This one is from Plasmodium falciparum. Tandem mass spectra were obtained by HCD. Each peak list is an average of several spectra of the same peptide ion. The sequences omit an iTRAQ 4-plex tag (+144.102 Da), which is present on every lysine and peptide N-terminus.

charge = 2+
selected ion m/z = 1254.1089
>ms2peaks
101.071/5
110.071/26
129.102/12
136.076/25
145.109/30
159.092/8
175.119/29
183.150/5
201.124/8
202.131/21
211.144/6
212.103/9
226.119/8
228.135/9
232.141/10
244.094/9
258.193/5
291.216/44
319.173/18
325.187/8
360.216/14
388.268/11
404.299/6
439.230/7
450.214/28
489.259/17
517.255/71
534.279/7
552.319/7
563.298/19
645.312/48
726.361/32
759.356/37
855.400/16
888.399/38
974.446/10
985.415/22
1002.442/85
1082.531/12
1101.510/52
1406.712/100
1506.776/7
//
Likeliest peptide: GWEQNENVPLNNIEYIMSGR
Assignment confidence: 99%
PTMs: only the fixed ones
Chemical formula: C106[13C]3H167N30[15N]O35S
Explained intensity: 85%
Bonds covered: 15 of 19
Stretches of unproven order: W2-E3, P9-N11, N12-I13
Fragment ions: 175.119 y1; 232.141 y2; 319.173 y3; 450.214 y4; 563.298 y5; 726.361 y6; 855.400 y7; 1082.531 y9; 1406.712 y12; 202.131 b1; 517.255 b3; 645.312 b4; 759.356 b5; 888.399 b6; 1002.442 b7; 1101.510 b8; 985.415 b7-NH3; 360.216 a2; 489.259 a3; 974.446 a7; 183.150 internal PL-CO; 211.144 internal PL; 228.135 internal LN; 244.094 internal NE; 325.187 internal PLN; 439.230 internal PLNN; 552.319 internal PLNNI; 101.071 imm(Q); 136.076 imm(Y); 159.092 imm(W); 145.109 intact tag